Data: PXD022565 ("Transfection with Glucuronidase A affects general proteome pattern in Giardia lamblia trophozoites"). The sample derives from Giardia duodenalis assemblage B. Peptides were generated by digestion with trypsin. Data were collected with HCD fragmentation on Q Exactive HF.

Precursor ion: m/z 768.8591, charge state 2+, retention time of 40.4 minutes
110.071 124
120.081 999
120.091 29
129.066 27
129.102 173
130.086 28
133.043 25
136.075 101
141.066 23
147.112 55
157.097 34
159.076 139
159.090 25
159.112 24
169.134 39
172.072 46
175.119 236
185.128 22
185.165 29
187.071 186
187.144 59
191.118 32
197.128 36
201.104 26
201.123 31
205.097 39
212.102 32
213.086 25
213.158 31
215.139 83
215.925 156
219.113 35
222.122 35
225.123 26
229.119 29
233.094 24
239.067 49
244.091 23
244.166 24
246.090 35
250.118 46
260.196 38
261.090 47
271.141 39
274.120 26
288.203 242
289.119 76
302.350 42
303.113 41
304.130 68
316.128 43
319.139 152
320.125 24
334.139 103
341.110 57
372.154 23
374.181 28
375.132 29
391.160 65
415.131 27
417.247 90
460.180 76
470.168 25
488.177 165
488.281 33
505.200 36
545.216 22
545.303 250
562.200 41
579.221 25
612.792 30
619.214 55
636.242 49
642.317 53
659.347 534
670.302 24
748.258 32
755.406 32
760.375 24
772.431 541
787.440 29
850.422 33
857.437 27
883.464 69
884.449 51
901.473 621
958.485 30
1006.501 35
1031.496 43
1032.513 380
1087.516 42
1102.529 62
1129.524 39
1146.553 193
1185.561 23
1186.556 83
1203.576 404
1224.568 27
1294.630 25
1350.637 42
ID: DAFGNMEINGAELR
How sure: 0.99
Competing matches: none close
Share of listed intensity explained: 72%
Bond coverage: 12 of 13
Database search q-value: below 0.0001
Neutral mass: 1535.704 Da
Residues whose order the peaks leave open: D1-A2
Labelled peaks:
- 175.119: y1
- 288.203: y2
- 417.247: y3
- 488.281: y4
- 545.303: y5
- 659.347: y6
- 772.431: y7
- 901.473: y8
- 1032.513: y9
- 1146.553: y10
- 1203.576: y11
- 1350.637: y12
- 187.071: b2
- 334.139: b3
- 391.160: b4
- 505.200: b5
- 636.242: b6
- 642.317: y6-NH3
- 755.406: y7-NH3
- 883.464: y8-H2O
- 884.449: y8-NH3
- 1129.524: y10-NH3
- 1185.561: y11-H2O
- 1186.556: y11-NH3
- 316.128: b3-H2O
- 488.177: b5-NH3
- 619.214: b6-NH3
- 748.258: b7-NH3
- 159.076: a2
- 129.066: internal GA
- 172.072: internal GN
- 191.118: internal AF-CO
- 205.097: internal FG
- 219.113: internal AF
- 233.094: internal ME-CO
- 246.090: internal NM
- 261.090: internal ME
- 303.113: internal GNM
- 319.139: internal FGN
- 372.154: internal NGAE
- 375.132: internal NME
- 120.081: Imm-F